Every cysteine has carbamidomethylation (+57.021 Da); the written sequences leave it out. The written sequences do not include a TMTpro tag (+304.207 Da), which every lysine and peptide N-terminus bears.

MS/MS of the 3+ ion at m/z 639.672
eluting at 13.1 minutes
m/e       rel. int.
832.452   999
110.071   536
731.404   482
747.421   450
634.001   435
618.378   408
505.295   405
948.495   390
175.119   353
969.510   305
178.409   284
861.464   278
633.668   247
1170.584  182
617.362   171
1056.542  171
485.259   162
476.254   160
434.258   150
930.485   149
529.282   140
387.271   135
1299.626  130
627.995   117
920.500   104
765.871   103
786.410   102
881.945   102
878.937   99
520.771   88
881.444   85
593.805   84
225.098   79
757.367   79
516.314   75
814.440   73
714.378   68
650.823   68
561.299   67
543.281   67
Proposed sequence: EALENSHTNTEVLR
Assignment confidence: secure, 99%
Formula: C74[13C]7H134N22[15N]2O29
Monoisotopic mass: 1915.9924 Da
Backbone bonds with an ion: 12 of 13
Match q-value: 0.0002
Protein: Charged multivesicular body protein 4c (CHMP4C, Q96CF2)
Position in protein: 94-107
Protein's organism: Homo sapiens
What each peak is:
110.071  imm(H)
175.119  y1
225.098  internal SH
387.271  y3
434.258  b1
476.254  y8-H2O++
485.259  y8++
505.295  b2
516.314  y4
543.281  b7++
593.805  b8++
617.362  y5
618.378  b3
633.668  precursor-H2O+++
634.001  precursor-NH3+++
650.823  b9++
714.378  y6-NH3
731.404  y6
747.421  b4
765.871  b11++
814.440  y7-H2O
832.452  y7
861.464  b5
920.500  a6
930.485  b6-H2O
948.495  b6
969.510  y8
1056.542  y9
1170.584  y10
1299.626  y11

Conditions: Sample: Homo sapiens. Sample conditions: strain: HCT116; material: cell lysate; extract: soluble fraction after 48-58 °C heat gradient; multiplexed treatments: water control, O-acetyl-ADP-ribose, ADP-ribose, nicotinamide, NAD, AMP (1 mM each). Enzymatic digestion was performed using trypsin. MS instrument: Orbitrap Fusion Lumos | fragmentation: HCD.